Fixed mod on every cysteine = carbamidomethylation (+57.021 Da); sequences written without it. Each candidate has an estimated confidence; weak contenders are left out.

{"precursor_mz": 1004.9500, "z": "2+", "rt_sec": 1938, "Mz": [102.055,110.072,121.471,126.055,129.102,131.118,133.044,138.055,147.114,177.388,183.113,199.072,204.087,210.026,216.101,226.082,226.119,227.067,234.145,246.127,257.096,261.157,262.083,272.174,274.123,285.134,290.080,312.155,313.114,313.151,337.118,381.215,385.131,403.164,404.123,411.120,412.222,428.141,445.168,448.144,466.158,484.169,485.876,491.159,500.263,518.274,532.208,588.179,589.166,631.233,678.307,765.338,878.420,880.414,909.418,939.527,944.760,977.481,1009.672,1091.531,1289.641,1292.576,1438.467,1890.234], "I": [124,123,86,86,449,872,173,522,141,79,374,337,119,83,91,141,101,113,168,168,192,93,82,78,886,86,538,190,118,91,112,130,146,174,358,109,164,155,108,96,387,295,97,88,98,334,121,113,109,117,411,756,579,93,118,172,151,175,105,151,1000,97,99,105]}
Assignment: LCENSDPTNVLSCHFSK with an M+1 precursor - 90%
PTMs: only the fixed ones
Calculated monoisotopic mass: 2006.8826 Da
Explained intensity: 50%
Protein match: Ubiquitin carboxyl-terminal hydrolase 4 (USP4, Q13107)
Residues: 142-158
Taxon: Homo sapiens
Peak annotations: 102.055 is immonium E, 110.072 is immonium H, 129.102 is y1-H2O+, 133.044 is immonium C(cam), 147.114 is y1+, 234.145 is y2+, 246.127 is a2+, 274.123 is b2+, 313.151 is int PTN, 381.215 is y3+, 385.131 is int SCH, 403.164 is b3+, 404.123 is int CEN, 412.222 is int PTNV, 445.168 is int CHF, 491.159 is int CENS, 500.263 is y4-H2O+, 518.274 is y4+, 678.307 is y5+, 765.338 is y6+, 878.420 is y7+, 977.481 is y8+, 1091.531 is y9+, 1289.641 is y11+

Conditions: The sample was sourced from Homo sapiens. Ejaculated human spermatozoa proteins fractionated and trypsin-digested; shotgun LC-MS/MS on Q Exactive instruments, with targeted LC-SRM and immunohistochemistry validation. Recorded for this sample: material: ejaculated spermatozoa. Peptides were produced with trypsin as the protease. Fragmentation by HCD.